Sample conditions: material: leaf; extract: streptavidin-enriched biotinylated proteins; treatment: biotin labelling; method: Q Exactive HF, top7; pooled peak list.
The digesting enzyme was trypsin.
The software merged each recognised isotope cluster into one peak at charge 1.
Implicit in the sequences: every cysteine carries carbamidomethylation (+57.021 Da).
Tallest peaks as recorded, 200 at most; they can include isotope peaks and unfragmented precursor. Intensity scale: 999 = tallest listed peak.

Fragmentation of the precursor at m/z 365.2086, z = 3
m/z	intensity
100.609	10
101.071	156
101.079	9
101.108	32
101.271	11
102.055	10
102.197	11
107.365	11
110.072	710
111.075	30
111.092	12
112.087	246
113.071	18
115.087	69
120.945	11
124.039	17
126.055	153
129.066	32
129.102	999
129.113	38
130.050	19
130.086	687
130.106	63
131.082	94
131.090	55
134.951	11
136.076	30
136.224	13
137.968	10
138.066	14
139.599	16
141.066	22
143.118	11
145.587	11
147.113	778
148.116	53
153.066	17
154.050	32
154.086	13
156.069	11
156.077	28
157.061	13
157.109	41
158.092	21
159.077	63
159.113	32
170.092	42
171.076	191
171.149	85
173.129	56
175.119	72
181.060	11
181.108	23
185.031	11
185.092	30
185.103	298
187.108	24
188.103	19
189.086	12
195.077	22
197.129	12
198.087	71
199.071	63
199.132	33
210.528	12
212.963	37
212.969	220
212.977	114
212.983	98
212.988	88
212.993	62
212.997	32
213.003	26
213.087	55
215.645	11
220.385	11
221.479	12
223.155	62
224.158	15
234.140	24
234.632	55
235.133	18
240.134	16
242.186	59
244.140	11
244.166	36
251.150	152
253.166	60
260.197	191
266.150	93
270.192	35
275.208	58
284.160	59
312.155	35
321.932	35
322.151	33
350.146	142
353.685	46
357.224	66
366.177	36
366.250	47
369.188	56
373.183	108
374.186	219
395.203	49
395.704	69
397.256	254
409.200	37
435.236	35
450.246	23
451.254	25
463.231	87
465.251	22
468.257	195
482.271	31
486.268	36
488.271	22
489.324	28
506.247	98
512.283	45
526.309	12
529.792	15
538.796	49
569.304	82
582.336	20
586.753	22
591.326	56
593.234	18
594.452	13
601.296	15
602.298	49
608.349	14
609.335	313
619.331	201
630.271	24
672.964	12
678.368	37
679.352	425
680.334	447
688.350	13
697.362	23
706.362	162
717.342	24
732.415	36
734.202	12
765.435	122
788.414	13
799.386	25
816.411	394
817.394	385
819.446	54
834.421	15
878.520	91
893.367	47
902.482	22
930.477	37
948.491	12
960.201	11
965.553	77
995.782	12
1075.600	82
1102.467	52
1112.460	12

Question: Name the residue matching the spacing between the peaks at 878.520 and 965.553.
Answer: Gap 87.033: serine (S), residue mass 87.032.

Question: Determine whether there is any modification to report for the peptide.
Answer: Negative.

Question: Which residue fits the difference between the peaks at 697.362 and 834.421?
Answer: The two peaks differ by 137.059; this matches histidine (H), residue mass 137.059.

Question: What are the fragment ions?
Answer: y1 +K at 147.113, y2 +I at 260.197, y3 +H at 397.256, y3(2+) at 199.132, y4 +D at 512.283, y5 +P at 609.335, y6 +R at 765.435, y7 +L at 878.520, y8 +S at 965.553, b5 at 582.336, b6 +D at 697.362, b7 +H at 834.421, y1-H2O at 129.102, y1-NH3 at 130.086, y2-H2O at 242.186, y5-H2O at 591.326, b2-H2O at 198.087, b2-NH3 at 199.071, b3-NH3 at 312.155, b4-NH3 at 468.257, b4-H2O(2+) at 234.140, b4-NH3(2+) at 234.632, b6-H2O at 679.352, b6-NH3 at 680.334, b7-H2O at 816.411, b7-NH3 at 817.394, b7-NH3(2+) at 409.200, b8-NH3 at 930.477, b8-H2O(2+) at 465.251, a1 at 101.071, a2 at 188.103, PD-CO internal at 185.092, PD internal at 213.087, HI-CO internal at 223.155, HI internal at 251.150, LR internal at 270.192, PDH internal at 350.146, SLR internal at 357.224, DHI internal at 366.177, RPD internal at 369.188, PDHI internal at 463.231, LRPD internal at 482.271, RPDH internal at 506.247, K immonium at 101.108, H immonium at 110.072, R-NH3 immonium at 112.087, R immonium at 129.113, H immonium 13C at 111.075, y1-NH3 13C at 131.090, y1 13C at 148.116, HI-CO internal 13C at 224.158, b4-NH3(2+) 13C at 235.133

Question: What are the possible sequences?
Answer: QSLRPDHIK
Conf.: 99%

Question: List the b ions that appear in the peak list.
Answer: b5, b6 and b7.

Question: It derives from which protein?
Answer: Eukaryotic initiation factor 4A-10 (P41382, Nicotiana tabacum), residues 176 to 184; it is shared, with other genes numbering 15.

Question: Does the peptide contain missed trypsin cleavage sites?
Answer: Zero.